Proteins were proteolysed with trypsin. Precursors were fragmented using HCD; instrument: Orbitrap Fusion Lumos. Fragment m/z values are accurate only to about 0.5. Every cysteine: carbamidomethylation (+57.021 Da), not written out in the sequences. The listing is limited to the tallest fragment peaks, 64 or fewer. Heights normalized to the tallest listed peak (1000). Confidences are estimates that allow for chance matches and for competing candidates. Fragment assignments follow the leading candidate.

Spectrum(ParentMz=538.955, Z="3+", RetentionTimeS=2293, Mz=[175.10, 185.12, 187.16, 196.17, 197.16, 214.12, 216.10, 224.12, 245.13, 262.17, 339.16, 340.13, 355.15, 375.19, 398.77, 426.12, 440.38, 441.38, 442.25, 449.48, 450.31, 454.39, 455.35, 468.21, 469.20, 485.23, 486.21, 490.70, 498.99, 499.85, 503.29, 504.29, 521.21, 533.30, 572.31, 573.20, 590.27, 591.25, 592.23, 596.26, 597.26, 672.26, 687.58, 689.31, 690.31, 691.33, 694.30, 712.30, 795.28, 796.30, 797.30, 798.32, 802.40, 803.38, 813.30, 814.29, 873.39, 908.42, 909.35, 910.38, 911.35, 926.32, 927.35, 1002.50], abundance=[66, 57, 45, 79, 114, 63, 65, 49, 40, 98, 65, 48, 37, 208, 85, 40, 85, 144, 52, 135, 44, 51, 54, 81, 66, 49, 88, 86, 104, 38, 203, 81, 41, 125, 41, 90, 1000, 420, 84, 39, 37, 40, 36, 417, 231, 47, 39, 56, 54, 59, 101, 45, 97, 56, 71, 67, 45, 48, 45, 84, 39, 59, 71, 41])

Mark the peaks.
y1 = 175.10, y2 = 262.17, y3 = 375.19, y4 = 503.29, y5 = 590.27, y6 = 689.31, y7 = 802.40, b6 = 712.30, b7 = 813.30, b8 = 926.32, y4-18 = 485.23, y4-17 = 486.21, y5-18 = 572.31, y5-17 = 573.20, b6-18 = 694.30, b7-18 = 795.28, b7-17 = 796.30, b8-18 = 908.42, a2 = 197.16, y4 M+1 = 504.29, y5 M+1 = 591.25, y6 M+1 = 690.31, y7 M+1 = 803.38

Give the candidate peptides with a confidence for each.
(pyro)-QLDEKDTLVSQLSR
Assignment confidence: 0.90

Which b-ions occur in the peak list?
b6, b7 and b8.

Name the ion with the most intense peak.
The peak at m/z 590.27 is y5: the last 5 residues (SQLSR), charge 1+.

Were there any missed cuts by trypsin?
Cleavage was missed after K5, for a total of 1.